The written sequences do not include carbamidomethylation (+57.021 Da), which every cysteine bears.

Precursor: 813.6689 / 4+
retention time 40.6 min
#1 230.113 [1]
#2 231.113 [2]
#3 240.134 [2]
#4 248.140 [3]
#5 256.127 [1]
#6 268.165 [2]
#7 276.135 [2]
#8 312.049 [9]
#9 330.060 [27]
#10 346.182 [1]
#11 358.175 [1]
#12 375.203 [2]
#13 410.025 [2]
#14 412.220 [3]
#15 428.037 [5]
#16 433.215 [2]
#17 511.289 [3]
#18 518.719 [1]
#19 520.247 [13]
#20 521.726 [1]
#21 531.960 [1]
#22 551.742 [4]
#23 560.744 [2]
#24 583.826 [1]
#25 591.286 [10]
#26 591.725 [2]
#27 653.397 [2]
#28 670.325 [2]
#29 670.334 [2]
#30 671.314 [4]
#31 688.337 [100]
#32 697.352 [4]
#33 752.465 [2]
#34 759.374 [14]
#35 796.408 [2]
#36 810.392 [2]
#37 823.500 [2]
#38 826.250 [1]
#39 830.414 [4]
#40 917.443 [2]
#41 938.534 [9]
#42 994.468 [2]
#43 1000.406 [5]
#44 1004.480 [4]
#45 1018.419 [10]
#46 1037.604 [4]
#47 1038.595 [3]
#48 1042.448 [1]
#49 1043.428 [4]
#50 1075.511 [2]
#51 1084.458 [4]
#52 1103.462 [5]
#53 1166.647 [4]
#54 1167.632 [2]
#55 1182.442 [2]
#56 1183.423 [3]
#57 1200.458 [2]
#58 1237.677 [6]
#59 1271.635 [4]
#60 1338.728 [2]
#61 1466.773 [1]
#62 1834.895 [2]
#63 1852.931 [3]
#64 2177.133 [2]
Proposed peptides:
  KLPSVQVADVEATQQEEKPVASSAAPASSGNR: confident, 99%
Elemental formula: C136H227N41O51
Calculated monoisotopic mass: 3250.6430 Da
Precursor mass error: +1.1 ppm
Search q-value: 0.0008
Peak assignments: 346.182 [y3] | 433.215 [y4] | 520.247 [y5] | 591.286 [y6] | 688.337 [y7] | 759.374 [y8] | 830.414 [y9] | 917.443 [y10] | 1004.480 [y11] | 1075.511 [y12] | 1271.635 [y14] | 810.392 [y24^3] | 653.397 [b6] | 752.465 [b7] | 823.500 [b8] | 938.534 [b9] | 1037.604 [b10] | 1166.647 [b11] | 583.826 [b11^2] | 1237.677 [b12] | 1338.728 [b13] | 1466.773 [b14] | 1852.931 [b17] | 2177.133 [b20] | 670.325 [y7-H2O] | 671.314 [y7-NH3] | 1834.895 [b17-H2O] | 230.113 [TQ internal] | 240.134 [AAP internal] | 268.165 [PVA internal] | 358.175 [TQQ internal] | 412.220 [PSVQ internal] | 511.289 [PSVQV internal]

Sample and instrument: Protease: trypsin.